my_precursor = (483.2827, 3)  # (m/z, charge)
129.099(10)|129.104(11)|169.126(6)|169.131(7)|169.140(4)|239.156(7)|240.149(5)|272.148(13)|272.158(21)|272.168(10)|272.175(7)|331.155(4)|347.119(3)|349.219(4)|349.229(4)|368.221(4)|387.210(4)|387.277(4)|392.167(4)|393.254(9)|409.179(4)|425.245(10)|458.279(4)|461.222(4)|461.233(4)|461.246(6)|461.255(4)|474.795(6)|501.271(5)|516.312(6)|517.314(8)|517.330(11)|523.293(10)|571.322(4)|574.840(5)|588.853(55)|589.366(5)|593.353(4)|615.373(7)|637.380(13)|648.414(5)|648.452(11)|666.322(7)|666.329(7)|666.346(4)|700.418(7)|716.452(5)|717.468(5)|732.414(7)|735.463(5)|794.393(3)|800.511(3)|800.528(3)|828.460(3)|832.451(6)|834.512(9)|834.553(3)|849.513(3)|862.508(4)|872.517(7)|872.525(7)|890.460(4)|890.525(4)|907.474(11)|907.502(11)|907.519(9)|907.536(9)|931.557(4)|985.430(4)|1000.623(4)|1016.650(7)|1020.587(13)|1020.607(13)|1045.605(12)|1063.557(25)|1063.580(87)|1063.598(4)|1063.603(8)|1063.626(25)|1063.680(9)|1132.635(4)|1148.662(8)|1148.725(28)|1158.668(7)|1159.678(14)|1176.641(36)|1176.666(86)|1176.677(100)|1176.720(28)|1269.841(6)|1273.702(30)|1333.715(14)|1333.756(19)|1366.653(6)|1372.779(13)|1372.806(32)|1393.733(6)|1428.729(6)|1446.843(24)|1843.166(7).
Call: GVIKHLSVNDLPVG (confidence 99%)
Precursor mass error: +4.7 ppm
Backbone bonds with an ion: 8 of 13
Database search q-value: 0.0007
Neutral mass: 1446.826 Da
Residues whose order the peaks leave open: G1-L6
Labelled peaks: a2 (129.104); y3 (272.158); b7++ (368.221); int. DLPV (425.245); b9++ (474.795); b5-H2O (517.330); b10-H2O++ (523.293); b11++ (588.853); b12++ (637.380); b6 (648.414); b7-H2O (717.468); b7 (735.463); b8 (834.512); b9-NH3 (931.557); b10-H2O (1045.605); b10 (1063.598); b11-H2O (1158.668); b11-NH3 (1159.678); b11 (1176.677); b12 (1273.702); b13 (1372.806)

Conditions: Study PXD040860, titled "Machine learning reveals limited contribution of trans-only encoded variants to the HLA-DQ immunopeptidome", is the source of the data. Taxonomy: Homo sapiens. Experimental condition: run type: fraction series; strain: IHW09063; material: HLA-homozygous B lymphoblastoid cells; medium: RPMI with 15% fetal bovine serum and sodium pyruvate; extract: HLA-DQ-bound peptides (SPVL3 antibody affinity eluate); fraction: RP-HPLC fraction 21. Enzyme field: none; sample not digested. Recorded on TripleTOF 5600.